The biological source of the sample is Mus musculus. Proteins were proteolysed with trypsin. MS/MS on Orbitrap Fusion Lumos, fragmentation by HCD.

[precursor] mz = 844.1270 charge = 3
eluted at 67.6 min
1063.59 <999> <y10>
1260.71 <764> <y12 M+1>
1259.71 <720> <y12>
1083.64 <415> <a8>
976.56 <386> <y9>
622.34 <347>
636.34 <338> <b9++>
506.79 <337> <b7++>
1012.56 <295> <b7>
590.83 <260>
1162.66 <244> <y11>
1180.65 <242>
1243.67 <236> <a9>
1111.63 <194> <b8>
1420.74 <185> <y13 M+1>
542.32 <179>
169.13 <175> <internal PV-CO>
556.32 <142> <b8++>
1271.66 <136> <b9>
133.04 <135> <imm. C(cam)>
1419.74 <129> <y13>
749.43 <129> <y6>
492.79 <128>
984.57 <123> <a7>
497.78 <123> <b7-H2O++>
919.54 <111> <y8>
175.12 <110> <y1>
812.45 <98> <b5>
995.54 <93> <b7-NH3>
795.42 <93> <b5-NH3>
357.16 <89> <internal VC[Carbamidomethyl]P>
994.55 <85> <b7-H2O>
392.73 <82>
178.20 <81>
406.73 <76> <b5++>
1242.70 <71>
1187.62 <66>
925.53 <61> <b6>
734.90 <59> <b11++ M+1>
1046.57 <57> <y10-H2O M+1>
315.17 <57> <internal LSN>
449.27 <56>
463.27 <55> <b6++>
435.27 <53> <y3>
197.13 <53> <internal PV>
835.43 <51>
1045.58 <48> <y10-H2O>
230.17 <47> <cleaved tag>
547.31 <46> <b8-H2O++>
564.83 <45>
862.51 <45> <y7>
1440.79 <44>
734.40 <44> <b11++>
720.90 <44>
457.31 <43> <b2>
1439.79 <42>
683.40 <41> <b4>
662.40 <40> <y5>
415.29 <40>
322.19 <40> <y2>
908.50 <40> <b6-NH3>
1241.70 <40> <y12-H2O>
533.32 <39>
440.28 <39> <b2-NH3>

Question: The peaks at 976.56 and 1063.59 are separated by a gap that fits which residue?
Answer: Observed 87.03, residue mass 87.03, matched to serine (S).

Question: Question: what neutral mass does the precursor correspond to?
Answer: Applying (m/z − 1.00728) × 3 yields 2529.359 Da.

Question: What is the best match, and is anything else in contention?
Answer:
  [TMT6plex]-ARPEELSVC[Carbamidomethyl]PVSGGLSNLLFR	99%

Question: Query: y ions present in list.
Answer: y1, y2, y3, y5, y6, y7, y8, y9, y10, y11, y12 and y13.

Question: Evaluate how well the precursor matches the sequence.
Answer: Calculation gives m/z 844.1265, hence an error of +0.6 ppm.